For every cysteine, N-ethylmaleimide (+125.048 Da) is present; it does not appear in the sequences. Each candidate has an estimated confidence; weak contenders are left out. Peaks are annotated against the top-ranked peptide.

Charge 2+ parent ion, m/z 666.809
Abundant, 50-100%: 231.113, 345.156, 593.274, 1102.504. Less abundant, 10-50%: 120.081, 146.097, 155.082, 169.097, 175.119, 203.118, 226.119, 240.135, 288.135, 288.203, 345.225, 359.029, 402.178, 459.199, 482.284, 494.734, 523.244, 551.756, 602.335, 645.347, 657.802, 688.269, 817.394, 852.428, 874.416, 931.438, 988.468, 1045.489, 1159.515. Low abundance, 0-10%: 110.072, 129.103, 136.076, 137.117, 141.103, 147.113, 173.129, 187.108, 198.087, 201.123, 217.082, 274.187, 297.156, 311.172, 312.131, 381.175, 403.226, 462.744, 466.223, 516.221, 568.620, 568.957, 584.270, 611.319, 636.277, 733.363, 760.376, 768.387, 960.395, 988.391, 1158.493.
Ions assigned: y1 at 175.119, y2 at 288.203, y3 at 345.225, y4 at 482.284, y5 at 645.347, y6 at 760.376, y7 at 817.394, y8 at 874.416, y9 at 931.438, y9^2+ at 466.223, y10 at 988.468, y10^2+ at 494.734, y11 at 1045.489, y11^2+ at 523.244, y12 at 1102.504, y12^2+ at 551.756, y13 at 1159.515, b2 at 231.113, b3 at 288.135, b4 at 345.156, b5 at 402.178, b6 at 459.199, b7 at 516.221, b9 at 688.269, b11 at 988.391, b13 at 1158.493, a1 at 146.097, a2 at 203.118, a11 at 960.395, precursor-H2O^2+ at 657.802, imm. H at 110.072, imm. F at 120.081, imm. Y at 136.076
Proposed sequence: (+26)-FGGGGGGGDYHGIR
P(correct): 0.85
Lower-ranked matches: something unlisted (0.15)
Explained intensity: 68%
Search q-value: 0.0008
Precursor neutral mass: 1331.603 Da
Order not shown by the fragments: none

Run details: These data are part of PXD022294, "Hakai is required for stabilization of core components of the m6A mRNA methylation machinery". Sample from Drosophila melanogaster. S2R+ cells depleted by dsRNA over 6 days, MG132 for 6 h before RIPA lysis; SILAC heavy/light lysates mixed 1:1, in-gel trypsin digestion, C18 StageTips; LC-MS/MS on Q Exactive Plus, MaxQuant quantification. Experimental condition: strain: S2R+; material: cells; silac mix: Hakai knockdown (heavy) vs lacZ control knockdown (light), forward. Proteins were proteolysed with trypsin. Instrument: Q Exactive Plus (fragmentation by HCD).